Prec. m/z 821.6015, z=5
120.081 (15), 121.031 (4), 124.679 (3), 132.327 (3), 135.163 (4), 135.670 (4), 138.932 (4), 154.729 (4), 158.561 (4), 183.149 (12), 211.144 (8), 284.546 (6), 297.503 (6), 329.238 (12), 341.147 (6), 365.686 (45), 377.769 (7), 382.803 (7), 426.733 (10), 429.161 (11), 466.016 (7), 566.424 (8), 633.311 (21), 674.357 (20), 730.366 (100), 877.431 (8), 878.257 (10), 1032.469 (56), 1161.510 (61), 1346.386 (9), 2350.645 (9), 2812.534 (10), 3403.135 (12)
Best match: (+229.16)-VTEDENDEPIEIPSEDDGTVLLSTVTAQFPGAC(+57.02)GLR, low
Peak labels: y7 730.366, b8 1161.510, b7 1032.469, y7^2+ 365.686, y6 633.311, b4 674.357, Imm-F 120.081, b1 329.238, PI-CO internal 183.149, PSED internal 429.161, PI internal 211.144, y8 877.431

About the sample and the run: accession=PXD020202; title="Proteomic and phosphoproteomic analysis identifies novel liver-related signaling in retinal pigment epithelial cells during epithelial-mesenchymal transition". Organism: Homo sapiens. Conditions of this sample: strain: hiPSC-derived retinal pigment epithelium (from IMR-90 fibroblast iPSCs); material: cells. The digest was prepared with trypsin. Instrument used: Q Exactive. Multiply charged fragments may be listed at their singly charged m/z, since the data were charge-deconvoluted.